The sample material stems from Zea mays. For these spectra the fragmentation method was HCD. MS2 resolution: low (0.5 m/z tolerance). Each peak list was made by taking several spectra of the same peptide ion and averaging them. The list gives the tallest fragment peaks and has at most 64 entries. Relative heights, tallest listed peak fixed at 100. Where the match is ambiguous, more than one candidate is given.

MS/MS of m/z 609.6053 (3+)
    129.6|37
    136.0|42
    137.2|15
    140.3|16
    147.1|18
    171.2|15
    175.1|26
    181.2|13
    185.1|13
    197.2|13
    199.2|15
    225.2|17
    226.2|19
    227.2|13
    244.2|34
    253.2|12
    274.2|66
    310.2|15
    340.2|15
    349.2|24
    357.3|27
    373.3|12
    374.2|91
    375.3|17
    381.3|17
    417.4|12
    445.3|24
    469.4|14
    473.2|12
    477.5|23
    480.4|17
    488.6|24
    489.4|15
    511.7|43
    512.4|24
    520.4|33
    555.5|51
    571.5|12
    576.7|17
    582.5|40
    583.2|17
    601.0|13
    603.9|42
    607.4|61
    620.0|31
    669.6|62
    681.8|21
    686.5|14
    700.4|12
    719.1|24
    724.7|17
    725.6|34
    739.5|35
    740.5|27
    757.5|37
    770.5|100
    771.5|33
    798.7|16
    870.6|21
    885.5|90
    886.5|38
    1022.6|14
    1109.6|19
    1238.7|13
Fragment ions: y1 +R 175.1 | y2 +V 274.2 | y5 +GFE 607.4 | y6 +Y 770.5 | y7 +D 885.5 | y8 +H 1022.6 | y8++ 511.7 | y9 +S 1109.6 | y9++ 555.5 | y10 +E 1238.7 | y10++ 620.0 | y11++ +V 669.6 | y12++ +V 719.1 | b2 +QD 244.2 | b2-H2O 226.2 | b3-H2O 373.3 | b3-NH3 374.2 | b4-NH3 473.2 | b6-H2O 700.4 | b9-H2O++ 520.4 | precursor-H2O+++ 603.9 | Y immonium 136.0 | b3-NH3 iso1 375.3 | y6 iso1 771.5 | y7 iso1 886.5
Peptide call: QDM(+15.99)VVESHDYGFEVR
Confidence: high, 99%
Modifications: oxidation on M3 | Theoretical neutral mass: 1825.7941 Da | Backbone bonds with an ion: 11 of 14